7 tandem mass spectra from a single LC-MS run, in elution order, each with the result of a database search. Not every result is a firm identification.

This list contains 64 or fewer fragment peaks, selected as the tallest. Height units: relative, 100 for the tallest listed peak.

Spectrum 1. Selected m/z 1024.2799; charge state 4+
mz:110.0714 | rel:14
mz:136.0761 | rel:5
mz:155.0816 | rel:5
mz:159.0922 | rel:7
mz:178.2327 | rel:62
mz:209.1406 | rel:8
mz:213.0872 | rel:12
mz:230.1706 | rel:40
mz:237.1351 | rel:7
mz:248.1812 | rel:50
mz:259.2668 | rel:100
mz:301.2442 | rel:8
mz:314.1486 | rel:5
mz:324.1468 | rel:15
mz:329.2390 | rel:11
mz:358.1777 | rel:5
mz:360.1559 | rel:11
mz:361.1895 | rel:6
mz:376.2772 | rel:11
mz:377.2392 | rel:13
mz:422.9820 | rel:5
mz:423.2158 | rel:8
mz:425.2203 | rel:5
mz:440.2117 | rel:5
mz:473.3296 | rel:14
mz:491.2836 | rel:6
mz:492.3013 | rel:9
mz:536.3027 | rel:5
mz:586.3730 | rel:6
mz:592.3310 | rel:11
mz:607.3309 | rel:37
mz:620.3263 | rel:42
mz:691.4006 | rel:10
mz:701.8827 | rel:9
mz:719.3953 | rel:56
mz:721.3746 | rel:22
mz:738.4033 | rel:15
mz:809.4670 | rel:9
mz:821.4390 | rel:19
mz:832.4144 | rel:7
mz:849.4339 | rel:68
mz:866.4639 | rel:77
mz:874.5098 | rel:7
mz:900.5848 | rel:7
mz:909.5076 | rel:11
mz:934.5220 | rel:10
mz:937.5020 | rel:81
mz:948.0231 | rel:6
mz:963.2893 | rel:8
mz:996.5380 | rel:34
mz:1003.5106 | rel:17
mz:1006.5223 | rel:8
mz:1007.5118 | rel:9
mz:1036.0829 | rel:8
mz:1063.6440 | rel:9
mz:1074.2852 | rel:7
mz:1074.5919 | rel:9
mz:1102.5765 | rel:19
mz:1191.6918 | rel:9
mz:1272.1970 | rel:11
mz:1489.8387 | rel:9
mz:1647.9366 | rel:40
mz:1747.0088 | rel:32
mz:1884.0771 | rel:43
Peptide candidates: {"[TMT6plex]-VYDNQPGVM[Oxidation]TNSPDFIWHVTNLQQYTGIRPK[TMT6plex] with an M+1 precursor": "moderate, 70%", "[TMT6plex]-VYDNQPGVMTNSPDFIW[Oxidation]HVTNLQQYTGIRPK[TMT6plex] with an M+1 precursor": "very low, 15%", "[TMT6plex]-VYDNQPGVM[Oxidation]TN[Deamidated]SPDFIWHVTNLQQYTGIRPK[TMT6plex]": "very low, 10%"}
Peak identities (best match): {"imm H": 110.0714, "imm Y": 136.0761, "imm W": 159.0922, "intact tag": 230.1706, "a1": 301.2442, "b1": 329.2390, "PDF internal": 360.1559, "y1": 376.2772, "WHV internal": 423.2158, "y2": 473.3296, "b2": 492.3013, "IWHV internal": 536.3027, "b3": 607.3309, "b4": 721.3746, "a5": 821.4390, "b5-NH3": 832.4144, "b5": 849.4339, "y6": 900.5848, "b7": 1003.5106, "y7": 1063.6440, "b8": 1102.5765, "y12": 1647.9366, "y13": 1747.0088, "y14": 1884.0771}

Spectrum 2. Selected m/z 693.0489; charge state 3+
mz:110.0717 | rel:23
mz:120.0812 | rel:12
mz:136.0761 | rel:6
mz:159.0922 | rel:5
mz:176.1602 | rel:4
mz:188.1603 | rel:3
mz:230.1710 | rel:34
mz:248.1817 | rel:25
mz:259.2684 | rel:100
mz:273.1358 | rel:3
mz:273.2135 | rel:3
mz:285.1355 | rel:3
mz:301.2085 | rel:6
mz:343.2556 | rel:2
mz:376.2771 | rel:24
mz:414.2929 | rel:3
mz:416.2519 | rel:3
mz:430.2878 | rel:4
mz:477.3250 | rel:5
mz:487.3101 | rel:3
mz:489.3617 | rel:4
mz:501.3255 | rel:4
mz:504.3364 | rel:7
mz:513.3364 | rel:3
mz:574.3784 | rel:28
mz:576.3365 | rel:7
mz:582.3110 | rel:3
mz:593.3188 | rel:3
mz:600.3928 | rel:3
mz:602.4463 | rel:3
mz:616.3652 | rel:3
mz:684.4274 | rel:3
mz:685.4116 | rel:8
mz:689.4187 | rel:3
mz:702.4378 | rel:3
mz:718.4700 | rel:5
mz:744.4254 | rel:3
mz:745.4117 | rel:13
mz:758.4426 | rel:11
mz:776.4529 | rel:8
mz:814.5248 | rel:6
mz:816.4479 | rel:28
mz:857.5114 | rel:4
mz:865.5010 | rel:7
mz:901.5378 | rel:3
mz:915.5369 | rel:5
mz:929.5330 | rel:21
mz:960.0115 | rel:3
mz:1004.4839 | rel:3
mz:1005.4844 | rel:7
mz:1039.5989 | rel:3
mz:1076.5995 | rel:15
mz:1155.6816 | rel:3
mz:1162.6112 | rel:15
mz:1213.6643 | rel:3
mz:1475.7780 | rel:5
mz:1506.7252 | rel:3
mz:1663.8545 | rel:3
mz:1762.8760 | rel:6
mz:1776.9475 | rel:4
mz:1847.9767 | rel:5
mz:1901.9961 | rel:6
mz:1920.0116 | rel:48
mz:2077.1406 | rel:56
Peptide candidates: unidentified

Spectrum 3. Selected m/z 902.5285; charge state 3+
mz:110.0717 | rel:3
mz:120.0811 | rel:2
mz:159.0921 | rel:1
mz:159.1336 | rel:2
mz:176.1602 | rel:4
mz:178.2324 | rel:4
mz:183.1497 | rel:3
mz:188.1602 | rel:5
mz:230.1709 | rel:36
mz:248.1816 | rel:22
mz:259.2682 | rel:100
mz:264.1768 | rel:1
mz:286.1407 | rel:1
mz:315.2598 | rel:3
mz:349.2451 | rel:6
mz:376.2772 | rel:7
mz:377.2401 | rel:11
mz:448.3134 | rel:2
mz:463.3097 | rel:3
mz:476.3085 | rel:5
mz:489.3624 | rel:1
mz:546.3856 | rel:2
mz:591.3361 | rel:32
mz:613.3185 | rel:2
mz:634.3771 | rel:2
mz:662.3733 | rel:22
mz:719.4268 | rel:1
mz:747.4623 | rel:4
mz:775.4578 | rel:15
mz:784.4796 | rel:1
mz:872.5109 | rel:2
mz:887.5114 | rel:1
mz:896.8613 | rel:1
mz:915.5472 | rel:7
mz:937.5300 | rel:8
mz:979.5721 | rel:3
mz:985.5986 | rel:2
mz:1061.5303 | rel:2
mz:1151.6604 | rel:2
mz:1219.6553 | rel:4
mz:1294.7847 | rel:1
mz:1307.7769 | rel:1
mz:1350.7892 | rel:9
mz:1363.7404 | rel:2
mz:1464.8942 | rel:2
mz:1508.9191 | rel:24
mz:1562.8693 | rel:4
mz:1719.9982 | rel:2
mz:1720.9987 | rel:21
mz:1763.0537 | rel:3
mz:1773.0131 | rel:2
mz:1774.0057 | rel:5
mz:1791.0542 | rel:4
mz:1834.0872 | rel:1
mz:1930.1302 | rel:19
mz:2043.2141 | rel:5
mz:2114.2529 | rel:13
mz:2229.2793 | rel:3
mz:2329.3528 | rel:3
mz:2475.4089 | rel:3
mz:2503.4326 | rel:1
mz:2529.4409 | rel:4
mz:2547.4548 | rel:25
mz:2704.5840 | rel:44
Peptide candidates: {"[TMT6plex]-FVDALPIPDTLK[TMT6plex]PVQQSK[TMT6plex] with a sodium ion in place of a proton (+21.982 Da); the site is not settled": "high, 90%"}
Peak identities: {"imm F": 120.0811, "intact tag": 230.1709, "VDA internal": 286.1407, "a1": 349.2451, "y1": 376.2772, "b1": 377.2401, "a2": 448.3134, "y2": 463.3097, "b2": 476.3085, "b3": 591.3361, "a4": 634.3771, "b4": 662.3733, "y4": 719.4268, "a5": 747.4623, "b5": 775.4578, "b6": 872.5109, "b12-NH3²⁺": 887.5114, "precursor-NH3³⁺": 896.8613, "y6": 915.5472, "b7": 985.5986, "b9": 1219.6553, "y11": 1720.9987, "a12": 1763.0537, "b12": 1791.0542, "y12": 1834.0872, "y17": 2329.3528}

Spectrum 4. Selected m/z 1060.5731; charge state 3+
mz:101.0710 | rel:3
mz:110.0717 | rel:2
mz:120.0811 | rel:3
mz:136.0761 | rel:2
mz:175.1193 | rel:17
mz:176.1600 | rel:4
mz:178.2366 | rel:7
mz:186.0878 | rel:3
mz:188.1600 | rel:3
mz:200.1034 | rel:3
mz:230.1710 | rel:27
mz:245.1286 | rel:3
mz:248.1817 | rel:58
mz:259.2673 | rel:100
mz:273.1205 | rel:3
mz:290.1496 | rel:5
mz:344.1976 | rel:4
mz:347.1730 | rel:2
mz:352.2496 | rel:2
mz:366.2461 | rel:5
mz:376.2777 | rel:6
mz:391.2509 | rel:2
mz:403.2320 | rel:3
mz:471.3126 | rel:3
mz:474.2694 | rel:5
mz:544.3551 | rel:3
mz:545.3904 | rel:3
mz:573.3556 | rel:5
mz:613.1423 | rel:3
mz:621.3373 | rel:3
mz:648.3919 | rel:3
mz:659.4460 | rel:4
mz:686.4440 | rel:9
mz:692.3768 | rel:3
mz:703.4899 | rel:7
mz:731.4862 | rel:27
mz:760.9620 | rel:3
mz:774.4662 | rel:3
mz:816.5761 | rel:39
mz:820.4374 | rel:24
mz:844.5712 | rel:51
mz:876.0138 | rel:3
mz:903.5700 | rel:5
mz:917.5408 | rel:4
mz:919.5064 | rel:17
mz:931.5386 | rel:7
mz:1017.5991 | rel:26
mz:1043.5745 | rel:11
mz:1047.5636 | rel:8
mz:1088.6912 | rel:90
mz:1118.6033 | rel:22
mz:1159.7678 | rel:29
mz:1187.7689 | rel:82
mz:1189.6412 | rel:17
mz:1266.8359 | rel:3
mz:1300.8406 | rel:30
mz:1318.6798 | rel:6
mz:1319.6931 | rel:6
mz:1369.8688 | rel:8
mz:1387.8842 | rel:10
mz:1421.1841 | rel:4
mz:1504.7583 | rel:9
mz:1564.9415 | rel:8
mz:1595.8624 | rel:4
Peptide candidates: {"[TMT6plex]-SGK[TMT6plex]IPFVISC[Carbamidomethyl]QGQEAAQVGAAFALDR with an M+1 precursor": "moderate, 70%", "[TMT6plex]-SGK[TMT6plex]IPFVISC[Carbamidomethyl]QGQ[Deamidated]EAAQVGAAFALDR": "very low, 25%"}
Peak identities (best match): {"imm Q": 101.0710, "imm F": 120.0811, "y1": 175.1193, "QG internal": 186.0878, "AQ internal": 200.1034, "intact tag": 230.1710, "PF internal": 245.1286, "y2-NH3": 273.1205, "y2": 290.1496, "PFV internal": 344.1976, "GAAF internal": 347.1730, "b3²⁺": 366.2461, "y3": 403.2320, "b5²⁺": 471.3126, "y4": 474.2694, "y5": 621.3373, "y6": 692.3768, "a3": 703.4899, "b3": 731.4862, "b10²⁺": 774.4662, "a4": 816.5761, "y8": 820.4374, "b4": 844.5712, "y9": 919.5064, "y10": 1047.5636, "b6": 1088.6912, "y11": 1118.6033, "a7": 1159.7678, "b7": 1187.7689, "y12": 1189.6412, "b8": 1300.8406, "y13": 1318.6798, "y13 M+1": 1319.6931, "b9-H2O": 1369.8688, "b9": 1387.8842}

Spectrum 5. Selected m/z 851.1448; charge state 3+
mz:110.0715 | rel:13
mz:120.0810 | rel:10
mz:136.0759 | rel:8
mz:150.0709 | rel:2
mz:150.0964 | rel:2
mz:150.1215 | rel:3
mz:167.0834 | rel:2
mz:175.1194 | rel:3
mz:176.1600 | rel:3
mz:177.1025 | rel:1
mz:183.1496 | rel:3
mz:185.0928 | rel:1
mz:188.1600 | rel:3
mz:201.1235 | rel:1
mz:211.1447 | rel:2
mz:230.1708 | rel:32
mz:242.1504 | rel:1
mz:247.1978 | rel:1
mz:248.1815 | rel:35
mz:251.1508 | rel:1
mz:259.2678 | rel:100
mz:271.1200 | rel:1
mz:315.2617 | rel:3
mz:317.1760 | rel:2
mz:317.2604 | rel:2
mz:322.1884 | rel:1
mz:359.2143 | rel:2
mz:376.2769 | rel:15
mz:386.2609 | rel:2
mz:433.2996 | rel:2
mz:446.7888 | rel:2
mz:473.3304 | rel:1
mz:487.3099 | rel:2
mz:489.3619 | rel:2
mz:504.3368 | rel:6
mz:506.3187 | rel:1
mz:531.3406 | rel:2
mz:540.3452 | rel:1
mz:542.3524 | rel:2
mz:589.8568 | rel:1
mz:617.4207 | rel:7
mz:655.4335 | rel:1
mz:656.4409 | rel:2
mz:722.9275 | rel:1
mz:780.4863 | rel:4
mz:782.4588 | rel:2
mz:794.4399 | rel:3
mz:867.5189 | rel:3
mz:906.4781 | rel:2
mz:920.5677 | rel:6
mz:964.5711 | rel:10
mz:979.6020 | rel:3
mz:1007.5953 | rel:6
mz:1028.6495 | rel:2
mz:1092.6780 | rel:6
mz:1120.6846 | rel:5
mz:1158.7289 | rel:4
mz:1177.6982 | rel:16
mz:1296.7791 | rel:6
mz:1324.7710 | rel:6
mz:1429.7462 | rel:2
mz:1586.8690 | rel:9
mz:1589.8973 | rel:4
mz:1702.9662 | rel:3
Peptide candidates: {"[TMT6plex]-EK[TMT6plex]GFSLGFFDPSYLQK[TMT6plex] with an M+1 precursor": "very high, 99%"}
Peak identities: {"imm F": 120.0810, "imm Y": 136.0759, "intact tag": 230.1708, "b1": 359.2143, "y1": 376.2769, "y2-NH3": 487.3099, "y2": 504.3368, "y3": 617.4207, "y4": 780.4863, "y5": 867.5189, "b4": 920.5677, "y6": 964.5711, "a5": 979.6020, "b5": 1007.5953, "b6": 1120.6846, "b7": 1177.6982, "a8": 1296.7791, "b8": 1324.7710, "b10": 1586.8690}

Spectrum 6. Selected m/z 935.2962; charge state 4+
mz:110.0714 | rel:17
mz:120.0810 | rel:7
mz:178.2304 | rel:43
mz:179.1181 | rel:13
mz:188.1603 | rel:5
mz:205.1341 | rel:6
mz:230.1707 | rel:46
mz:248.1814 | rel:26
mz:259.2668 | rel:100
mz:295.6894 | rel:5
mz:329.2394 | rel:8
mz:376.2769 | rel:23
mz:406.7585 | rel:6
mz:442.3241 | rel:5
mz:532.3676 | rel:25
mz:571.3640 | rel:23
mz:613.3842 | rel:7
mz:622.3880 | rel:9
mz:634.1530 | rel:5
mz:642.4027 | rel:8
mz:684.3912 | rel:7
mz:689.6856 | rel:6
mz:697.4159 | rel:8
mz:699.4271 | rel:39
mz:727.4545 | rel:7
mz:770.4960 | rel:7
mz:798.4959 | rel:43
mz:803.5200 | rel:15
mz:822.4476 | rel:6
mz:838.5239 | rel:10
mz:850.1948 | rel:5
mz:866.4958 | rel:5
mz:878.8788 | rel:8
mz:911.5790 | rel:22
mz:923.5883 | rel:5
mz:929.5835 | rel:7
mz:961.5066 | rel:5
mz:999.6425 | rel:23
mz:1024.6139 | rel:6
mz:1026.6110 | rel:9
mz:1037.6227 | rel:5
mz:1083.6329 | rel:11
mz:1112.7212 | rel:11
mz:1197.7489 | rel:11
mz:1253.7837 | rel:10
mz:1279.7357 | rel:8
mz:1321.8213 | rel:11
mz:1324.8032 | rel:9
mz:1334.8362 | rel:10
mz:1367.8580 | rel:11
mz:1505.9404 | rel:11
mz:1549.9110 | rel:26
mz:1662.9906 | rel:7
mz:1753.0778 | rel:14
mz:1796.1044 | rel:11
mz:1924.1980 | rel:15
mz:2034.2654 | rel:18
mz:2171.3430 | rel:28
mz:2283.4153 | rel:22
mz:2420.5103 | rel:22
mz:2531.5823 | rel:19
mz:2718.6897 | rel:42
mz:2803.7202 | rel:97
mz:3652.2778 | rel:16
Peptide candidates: {"[TMT6plex]-VLEAGVLN[Deamidated]GVSAIFGM[Oxidation]HNK[TMT6plex]PDLPVGTIGVK[TMT6plex] with an M+1 precursor": "moderate, 75%", "[TMT6plex]-VIEAGVLDGVSAIFGM[Oxidation]HNK[TMT6plex]PDLPVGTIGVK[TMT6plex] with an M+1 precursor": "very low, 10%"}
Peak identities (best match): {"imm H": 110.0714, "imm F": 120.0810, "intact tag": 230.1707, "b1": 329.2394, "y1": 376.2769, "b2": 442.3241, "y3": 532.3676, "b3": 571.3640, "b4": 642.4027, "NK[TMT6plex]PD internal": 684.3912, "b5": 699.4271, "a6": 770.4960, "b6": 798.4959, "y6": 803.5200, "b7": 911.5790, "y8": 999.6425, "b8": 1026.6110, "b9": 1083.6329, "y9": 1112.7212, "y11": 1324.8032, "y13": 1796.1044}

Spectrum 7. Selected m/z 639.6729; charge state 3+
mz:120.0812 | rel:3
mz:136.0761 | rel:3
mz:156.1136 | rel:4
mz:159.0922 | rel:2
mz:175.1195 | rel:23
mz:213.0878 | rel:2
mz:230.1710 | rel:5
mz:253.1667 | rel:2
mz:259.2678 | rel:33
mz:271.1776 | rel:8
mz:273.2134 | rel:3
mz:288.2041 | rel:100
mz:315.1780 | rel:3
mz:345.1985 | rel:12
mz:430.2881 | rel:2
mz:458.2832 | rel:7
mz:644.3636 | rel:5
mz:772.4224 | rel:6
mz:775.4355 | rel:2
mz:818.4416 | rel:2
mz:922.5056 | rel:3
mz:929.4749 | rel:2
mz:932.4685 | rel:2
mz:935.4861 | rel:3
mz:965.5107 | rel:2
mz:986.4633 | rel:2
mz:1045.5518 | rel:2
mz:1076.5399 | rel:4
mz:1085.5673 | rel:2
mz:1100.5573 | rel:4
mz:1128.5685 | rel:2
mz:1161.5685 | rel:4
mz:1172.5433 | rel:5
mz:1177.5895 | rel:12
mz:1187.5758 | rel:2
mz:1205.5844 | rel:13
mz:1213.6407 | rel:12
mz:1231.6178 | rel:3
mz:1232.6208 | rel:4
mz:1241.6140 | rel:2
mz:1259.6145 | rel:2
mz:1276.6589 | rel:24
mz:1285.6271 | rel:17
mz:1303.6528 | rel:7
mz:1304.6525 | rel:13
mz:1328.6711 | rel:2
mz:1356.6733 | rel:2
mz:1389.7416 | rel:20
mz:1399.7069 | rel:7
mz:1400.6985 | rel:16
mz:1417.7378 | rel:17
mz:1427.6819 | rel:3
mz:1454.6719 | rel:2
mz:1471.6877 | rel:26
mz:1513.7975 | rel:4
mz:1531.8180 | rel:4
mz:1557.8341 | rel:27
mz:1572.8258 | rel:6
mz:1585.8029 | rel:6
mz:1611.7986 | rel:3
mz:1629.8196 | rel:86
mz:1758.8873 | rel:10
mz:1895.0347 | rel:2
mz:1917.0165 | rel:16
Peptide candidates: no confident match

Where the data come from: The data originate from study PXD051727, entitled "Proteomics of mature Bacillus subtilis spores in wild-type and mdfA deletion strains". Sampled organism(s): Bacillus subtilis PY79. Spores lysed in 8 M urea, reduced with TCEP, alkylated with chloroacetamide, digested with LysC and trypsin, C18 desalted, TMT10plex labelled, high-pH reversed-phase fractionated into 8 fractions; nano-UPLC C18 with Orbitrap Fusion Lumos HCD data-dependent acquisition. The digestion used trypsin.